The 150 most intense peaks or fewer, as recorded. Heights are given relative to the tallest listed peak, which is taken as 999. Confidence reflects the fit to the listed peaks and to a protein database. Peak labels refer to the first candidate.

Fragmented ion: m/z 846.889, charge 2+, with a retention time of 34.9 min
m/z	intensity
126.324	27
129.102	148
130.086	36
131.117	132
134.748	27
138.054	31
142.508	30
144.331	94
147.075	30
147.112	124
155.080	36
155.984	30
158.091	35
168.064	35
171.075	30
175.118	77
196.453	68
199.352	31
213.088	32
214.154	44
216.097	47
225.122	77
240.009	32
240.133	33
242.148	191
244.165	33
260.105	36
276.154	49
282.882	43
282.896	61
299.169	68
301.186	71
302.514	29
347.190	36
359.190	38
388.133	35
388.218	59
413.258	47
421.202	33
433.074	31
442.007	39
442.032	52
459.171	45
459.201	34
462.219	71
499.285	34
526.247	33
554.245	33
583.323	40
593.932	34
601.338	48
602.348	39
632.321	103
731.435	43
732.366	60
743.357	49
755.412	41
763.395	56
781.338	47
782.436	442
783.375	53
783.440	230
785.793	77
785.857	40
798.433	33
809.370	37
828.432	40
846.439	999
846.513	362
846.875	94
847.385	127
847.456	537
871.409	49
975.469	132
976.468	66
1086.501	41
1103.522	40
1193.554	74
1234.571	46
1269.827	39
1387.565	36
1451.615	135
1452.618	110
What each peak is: 129.102 y1-H2O; 130.086 y1-NH3; 147.112 y1; 214.154 a2; 225.122 b2-NH3; 242.148 b2; 276.154 y2; 299.169 b3; 347.190 y3; 459.201 b4; 462.219 y4; 632.321 y6; 743.357 y7-NH3; 781.338 y14-H2O++; 871.409 y8-NH3; 975.469 y9; 976.468 y9 iso1; 1086.501 y10-NH3; 1103.522 y10; 1234.571 y11; 1451.615 y13; 1452.618 y13 iso1
First choice: LQGC[Carbamidomethyl]MQSQQGLDAEK
ID confidence: 0.99
Could also be: none in contention
PTMs: carbamidomethylation on C4 | Calculated monoisotopic mass: 1691.7607 Da | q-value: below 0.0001 | Protein: SH3-domain binding protein 1 (sh3bp1, A0A671UQA9) | Protein positions: 50-64 | Protein's organism: Sparus aurata | Order taken from the database: L1-Q2, S7-Q9, G10-L11

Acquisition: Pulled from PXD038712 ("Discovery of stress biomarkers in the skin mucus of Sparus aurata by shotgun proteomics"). Sample origin: Sparus aurata. Conditions of this sample: material: skin mucus; treatment: hypoxia. The protease used was trypsin. MS/MS acquired on Q Exactive.